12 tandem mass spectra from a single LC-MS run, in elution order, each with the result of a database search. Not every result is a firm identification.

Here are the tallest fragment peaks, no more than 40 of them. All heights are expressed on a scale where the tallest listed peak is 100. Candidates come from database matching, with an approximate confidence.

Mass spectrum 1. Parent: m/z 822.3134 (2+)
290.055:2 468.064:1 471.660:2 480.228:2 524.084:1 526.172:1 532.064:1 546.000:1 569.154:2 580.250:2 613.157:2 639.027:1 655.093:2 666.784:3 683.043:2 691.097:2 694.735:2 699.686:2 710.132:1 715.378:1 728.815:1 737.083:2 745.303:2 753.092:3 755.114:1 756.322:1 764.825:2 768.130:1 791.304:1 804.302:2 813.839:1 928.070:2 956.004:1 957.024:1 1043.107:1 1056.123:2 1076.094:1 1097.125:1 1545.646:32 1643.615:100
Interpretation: GSS[Phospho]EEDEDARTPDR (0.40) / GS[Phospho]SEEDEDARTPDR (0.20)
Ions assigned (best match):
715.378,y_6
480.228,y_8++
666.784,y_11++
1643.615,precursor

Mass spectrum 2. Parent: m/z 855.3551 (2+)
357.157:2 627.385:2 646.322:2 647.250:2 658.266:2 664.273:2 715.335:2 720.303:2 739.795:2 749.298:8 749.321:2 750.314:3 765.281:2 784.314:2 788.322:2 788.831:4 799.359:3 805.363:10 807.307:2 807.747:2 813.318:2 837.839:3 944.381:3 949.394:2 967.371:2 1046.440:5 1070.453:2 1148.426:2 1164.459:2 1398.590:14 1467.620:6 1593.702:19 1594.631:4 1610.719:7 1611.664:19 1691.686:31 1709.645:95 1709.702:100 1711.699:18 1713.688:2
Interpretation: QPTVAS[Phospho]PAESDEENR (0.55)
Ions assigned:
749.298,y_6
949.394,y_8
1046.440,y_9
664.273,b_6
647.250,b_6-NH3
944.381,b_9-NH3
1709.702,precursor

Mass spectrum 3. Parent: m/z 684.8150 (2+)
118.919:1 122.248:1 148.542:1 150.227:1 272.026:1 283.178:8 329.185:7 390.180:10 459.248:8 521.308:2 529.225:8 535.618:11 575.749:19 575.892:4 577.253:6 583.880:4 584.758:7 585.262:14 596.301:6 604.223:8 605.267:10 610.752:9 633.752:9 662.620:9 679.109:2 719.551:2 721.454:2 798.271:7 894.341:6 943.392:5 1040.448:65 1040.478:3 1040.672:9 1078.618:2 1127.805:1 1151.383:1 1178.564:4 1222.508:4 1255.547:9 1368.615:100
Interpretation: LSQPSEVTHY[Phospho]K (0.95)
Elemental formula: C57H90N15O22P
Monoisotopic mass: 1367.6122 Da
Ions assigned:
943.392,y_7
1040.448,y_8
584.758,y_9++
1255.547,y_10
329.185,b_3
1222.508,b_10
575.749,y_9-H2O++

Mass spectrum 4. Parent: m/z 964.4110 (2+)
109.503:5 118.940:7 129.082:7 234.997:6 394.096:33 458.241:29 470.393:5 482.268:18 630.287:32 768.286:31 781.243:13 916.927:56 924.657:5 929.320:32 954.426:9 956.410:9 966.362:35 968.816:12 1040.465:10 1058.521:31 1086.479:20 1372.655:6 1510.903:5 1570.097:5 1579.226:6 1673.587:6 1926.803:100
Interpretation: ASATSVS[Phospho]SAGEQAAGDPEGR (0.25) / ASATSVSS[Phospho]AGEQAAGDPEGR (0.15) / ASATS[Phospho]VSSAGEQAAGDPEGR (0.10)
Ions assigned (best match):
458.241,y_4
630.287,y_6
1086.479,y_11

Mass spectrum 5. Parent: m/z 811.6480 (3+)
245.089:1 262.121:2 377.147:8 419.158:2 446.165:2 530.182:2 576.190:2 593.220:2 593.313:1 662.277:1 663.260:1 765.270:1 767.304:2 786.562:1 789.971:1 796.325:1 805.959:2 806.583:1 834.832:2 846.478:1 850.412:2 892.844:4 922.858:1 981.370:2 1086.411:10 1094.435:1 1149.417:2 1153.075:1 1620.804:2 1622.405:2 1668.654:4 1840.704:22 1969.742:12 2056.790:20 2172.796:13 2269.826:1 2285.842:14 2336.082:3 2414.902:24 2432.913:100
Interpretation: FNDSEGDDTEETEDY[Phospho]RQFR (0.85)
Elemental formula: C97H138N27O45P
Monoisotopic mass: 2431.9078 Da
Ions assigned:
662.277,y_9++
1668.654,y_12
834.832,y_12++
1840.704,y_14
1969.742,y_15
2056.790,y_16
1086.411,y_17++
2285.842,y_18
262.121,b_2
377.147,b_3
593.220,b_5
765.270,b_7
245.089,b_2-NH3
446.165,b_4-H2O
576.190,b_5-NH3
805.959,precursor-NH3+++
2432.913,precursor

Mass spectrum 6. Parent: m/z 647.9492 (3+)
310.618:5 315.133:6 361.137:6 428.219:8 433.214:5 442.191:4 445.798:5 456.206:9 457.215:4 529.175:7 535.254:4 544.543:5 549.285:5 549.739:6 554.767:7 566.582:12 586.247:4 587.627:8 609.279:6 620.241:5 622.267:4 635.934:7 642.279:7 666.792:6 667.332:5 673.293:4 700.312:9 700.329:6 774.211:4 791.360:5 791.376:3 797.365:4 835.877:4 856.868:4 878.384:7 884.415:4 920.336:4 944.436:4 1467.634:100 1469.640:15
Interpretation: VPEASSEPFDTSS[Phospho]PQAGR (0.45) / VPEASSEPFDTS[Phospho]SPQAGR (0.10)
Ions assigned (best match):
442.191,y_8++
700.312,b_7
797.365,b_8
944.436,b_9
642.279,precursor-NH3+++

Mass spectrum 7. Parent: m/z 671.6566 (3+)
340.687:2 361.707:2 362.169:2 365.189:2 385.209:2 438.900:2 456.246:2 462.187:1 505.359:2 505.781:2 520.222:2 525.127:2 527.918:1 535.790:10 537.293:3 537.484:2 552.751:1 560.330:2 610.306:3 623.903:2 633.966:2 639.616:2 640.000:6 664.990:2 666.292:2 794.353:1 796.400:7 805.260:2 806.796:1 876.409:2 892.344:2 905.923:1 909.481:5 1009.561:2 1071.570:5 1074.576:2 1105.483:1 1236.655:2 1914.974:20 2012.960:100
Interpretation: ARPQDEVLVIDS[Phospho]PHNSR (0.90)
Elemental formula: C81H134N27O31P
Monoisotopic mass: 2011.9477 Da
Ions assigned:
610.306,y_5
892.344,y_7
552.751,y_9++
796.400,b_7
909.481,b_8
1236.655,b_11
876.409,b_15++
794.353,y_7-H3PO4
2012.960,precursor

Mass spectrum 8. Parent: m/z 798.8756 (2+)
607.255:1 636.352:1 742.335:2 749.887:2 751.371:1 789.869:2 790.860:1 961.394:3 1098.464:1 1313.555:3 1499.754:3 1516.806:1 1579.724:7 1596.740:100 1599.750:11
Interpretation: IGITNHDEY[Phospho]SLVR (0.75) / IGITNHDEYS[Phospho]LVR (0.10)
Ions assigned (best match):
961.394,y_7
1098.464,y_8
1313.555,y_10
742.335,y_12++
636.352,b_6
751.371,b_7
749.887,precursor-H3PO4++
789.869,precursor-H2O++
1596.740,precursor

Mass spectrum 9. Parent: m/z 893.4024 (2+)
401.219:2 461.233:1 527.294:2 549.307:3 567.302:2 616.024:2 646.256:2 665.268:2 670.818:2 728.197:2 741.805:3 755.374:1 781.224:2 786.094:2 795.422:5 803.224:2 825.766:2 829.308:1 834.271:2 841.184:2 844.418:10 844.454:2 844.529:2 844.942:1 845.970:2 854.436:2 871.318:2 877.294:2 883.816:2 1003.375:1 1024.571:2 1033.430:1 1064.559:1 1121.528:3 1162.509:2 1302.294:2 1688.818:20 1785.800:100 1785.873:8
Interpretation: ARGEIGGLSLS[Phospho]PS[Phospho]PER (0.40) / ARGEIGGLS[Phospho]LSPS[Phospho]PER (0.20)
Ions assigned (best match):
401.219,y_3
665.268,y_5
527.294,b_5
1121.528,b_11
844.418,precursor-H3PO4++
1785.800,precursor

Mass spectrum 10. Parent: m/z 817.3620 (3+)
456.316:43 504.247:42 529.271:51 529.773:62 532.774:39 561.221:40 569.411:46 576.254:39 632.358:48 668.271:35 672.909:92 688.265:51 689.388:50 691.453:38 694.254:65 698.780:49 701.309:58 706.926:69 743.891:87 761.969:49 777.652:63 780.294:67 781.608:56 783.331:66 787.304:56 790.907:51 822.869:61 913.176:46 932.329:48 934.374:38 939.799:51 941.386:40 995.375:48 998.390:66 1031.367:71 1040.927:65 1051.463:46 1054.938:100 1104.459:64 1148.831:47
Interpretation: KLDDSC[Carbamidomethyl]SGSVTY[Phospho]SY[Phospho]SALIVPK (0.20) / KLDDSC[Carbamidomethyl]SGSVT[Phospho]YSYS[Phospho]ALIVPK (0.10) / KLDDSC[Carbamidomethyl]SGS[Phospho]VTYS[Phospho]YSALIVPK (0.05) / KLDDSC[Carbamidomethyl]SGS[Phospho]VTYSYS[Phospho]ALIVPK (0.05)
Ions assigned (best match):
456.316,y_4
529.271,y_9++
701.309,y_11++
822.869,y_14++
688.265,b_12-H2O++
932.329,b_16-H2O++
529.773,y_9++ isotope

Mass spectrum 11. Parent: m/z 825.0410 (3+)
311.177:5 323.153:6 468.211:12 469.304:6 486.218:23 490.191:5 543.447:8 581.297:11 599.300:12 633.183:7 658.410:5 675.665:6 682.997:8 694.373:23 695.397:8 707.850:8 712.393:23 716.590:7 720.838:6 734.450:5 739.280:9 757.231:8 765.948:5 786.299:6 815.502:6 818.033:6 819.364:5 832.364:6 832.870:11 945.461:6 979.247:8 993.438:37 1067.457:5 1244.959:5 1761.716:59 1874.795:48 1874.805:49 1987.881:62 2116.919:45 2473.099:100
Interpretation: ENIEIIPSEGSSHWAEGS[Phospho]PPEK (0.55)
Ions assigned:
1761.716,y_16
1874.795,y_17
1987.881,y_18
2116.919,y_19
486.218,b_4
599.300,b_5
712.393,b_6
832.364,y_16-H3PO4++
945.461,y_18-H3PO4++
468.211,b_4-H2O
581.297,b_5-H2O
694.373,b_6-H2O
819.364,precursor-NH3+++
2473.099,precursor
469.304,IEII internal
832.870,y_16-H3PO4++ isotope

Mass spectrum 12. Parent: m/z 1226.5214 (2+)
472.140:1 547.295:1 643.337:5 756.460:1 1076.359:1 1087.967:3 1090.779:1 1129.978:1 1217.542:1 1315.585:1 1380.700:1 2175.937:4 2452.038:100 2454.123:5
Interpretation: YNPMYSEPVDQEY[Phospho]LPEELR (0.25) / YNPMY[Phospho]SEPVDQEYLPEELR (0.25) / YNPMYS[Phospho]EPVDQEYLPEELR (0.10)
Ions assigned (best match):
643.337,y_5
1087.967,y_17++
1217.542,precursor-H2O++
2452.038,precursor

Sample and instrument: In terms of species, the sample is from Homo sapiens. Recorded for this sample: strain: HEK293T; material: cell lysate; extract: TiO2 phosphopeptide enrichment. The protease used was trypsin.